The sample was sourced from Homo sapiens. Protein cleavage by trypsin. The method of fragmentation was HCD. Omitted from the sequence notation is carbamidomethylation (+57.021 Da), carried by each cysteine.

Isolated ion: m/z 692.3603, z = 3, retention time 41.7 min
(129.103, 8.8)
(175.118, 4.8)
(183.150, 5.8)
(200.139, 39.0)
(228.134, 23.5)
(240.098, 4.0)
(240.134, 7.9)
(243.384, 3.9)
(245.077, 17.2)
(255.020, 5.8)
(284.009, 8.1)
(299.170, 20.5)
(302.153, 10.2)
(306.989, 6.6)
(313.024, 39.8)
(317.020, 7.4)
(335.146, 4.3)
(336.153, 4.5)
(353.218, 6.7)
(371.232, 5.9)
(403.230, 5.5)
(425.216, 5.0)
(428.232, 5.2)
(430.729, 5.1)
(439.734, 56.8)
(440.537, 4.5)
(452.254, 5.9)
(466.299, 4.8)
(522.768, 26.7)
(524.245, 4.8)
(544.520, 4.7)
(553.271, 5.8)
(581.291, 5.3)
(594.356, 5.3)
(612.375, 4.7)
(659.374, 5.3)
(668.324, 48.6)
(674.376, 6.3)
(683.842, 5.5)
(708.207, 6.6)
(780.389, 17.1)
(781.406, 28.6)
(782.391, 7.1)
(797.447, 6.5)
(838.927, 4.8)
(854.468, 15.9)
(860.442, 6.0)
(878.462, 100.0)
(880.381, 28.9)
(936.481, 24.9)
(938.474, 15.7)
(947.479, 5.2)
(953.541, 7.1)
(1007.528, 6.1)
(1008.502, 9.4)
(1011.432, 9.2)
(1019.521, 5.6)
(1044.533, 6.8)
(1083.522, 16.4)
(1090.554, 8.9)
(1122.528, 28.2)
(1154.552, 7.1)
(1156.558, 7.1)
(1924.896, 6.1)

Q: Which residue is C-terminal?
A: K, that is, lysine.

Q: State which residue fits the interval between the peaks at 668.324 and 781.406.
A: Peak-to-peak difference 113.082; matches leucine or isoleucine (L/I), residue mass 113.084.

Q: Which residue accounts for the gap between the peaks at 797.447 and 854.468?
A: gap=57.021; residue=glycine (G); residue mass=57.021

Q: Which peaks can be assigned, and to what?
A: y4 = 452.254 | y5 = 581.291 | y6 = 668.324 | y7 = 781.406 | y8 = 878.462 | y8++ = 439.734 | y10 = 1122.528 | b3 = 371.232 | b5 = 612.375 | b7 = 797.447 | b8 = 854.468 | b9 = 953.541 | y1-H2O = 129.103 | y8-H2O = 860.442 | y8-H2O++ = 430.729 | b2-H2O = 240.134 | b3-H2O = 353.218 | b4-H2O = 466.299 | b5-H2O = 594.356 | internal DE = 245.077 | internal IQG = 299.170

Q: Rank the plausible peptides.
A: EKIIQGQGVDEPLSETGFK
Reliability: secure

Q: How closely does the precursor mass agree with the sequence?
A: theoretical_mz=692.3600; error=+0.4 ppm.

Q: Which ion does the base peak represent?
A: The peak at m/z 878.462 belongs to y8, i.e. the last 8 residues (PLSETGFK), charge 1+.